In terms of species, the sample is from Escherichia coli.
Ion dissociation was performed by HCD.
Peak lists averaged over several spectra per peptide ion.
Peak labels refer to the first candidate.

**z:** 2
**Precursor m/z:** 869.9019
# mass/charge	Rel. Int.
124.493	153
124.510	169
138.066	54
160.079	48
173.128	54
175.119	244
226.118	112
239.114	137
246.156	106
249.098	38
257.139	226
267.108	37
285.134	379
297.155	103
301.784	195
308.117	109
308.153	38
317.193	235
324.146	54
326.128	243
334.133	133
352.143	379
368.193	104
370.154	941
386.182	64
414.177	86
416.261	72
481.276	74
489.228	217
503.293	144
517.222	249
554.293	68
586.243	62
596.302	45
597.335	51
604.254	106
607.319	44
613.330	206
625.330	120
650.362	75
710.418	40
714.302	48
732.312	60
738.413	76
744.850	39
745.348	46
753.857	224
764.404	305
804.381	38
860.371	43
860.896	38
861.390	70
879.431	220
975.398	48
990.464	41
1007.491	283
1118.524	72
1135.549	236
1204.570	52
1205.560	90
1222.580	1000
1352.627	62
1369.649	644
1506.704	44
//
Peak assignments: y1 +R (175.119), y2 +A (246.156), y3 +A (317.193), y4 +V (416.261), y5 +S (503.293), y6 +F (650.362), y7 +N (764.404), y8 +D (879.431), y9 +Q (1007.491), y10 +Q (1135.549), y11 +S (1222.580), y12 +F (1369.649), y13 +H (1506.704), y13^2+ (753.857), y14^2+ +T (804.381), b3 +MTH (370.154), b4 +F (517.222), b5 +S (604.254), b6 +Q (732.312), b7 +Q (860.371), b8 +D (975.398), y9-NH3 (990.464), y10-NH3 (1118.524), y11-H2O (1204.570), y11-NH3 (1205.560), y12-NH3 (1352.627), y13-H2O^2+ (744.850), y13-NH3^2+ (745.348), b3-H2O (352.143), b5-H2O (586.243), b6-H2O (714.302), a4 (489.228), parent-H2O^2+ (860.896), parent-NH3^2+ (861.390), int. TH (239.114), int. HF-CO (257.139), int. HF (285.134), int. THF (386.182)
Assignment: MTHFSQQDNFSVAAR
Reliability: 99%
Mods: none
Monoisotopic mass: 1737.7893 Da
Share of listed intensity explained: 75%
From protein: Tat proofreading chaperone DmsD (dmsD, P69853)
Organism: Escherichia coli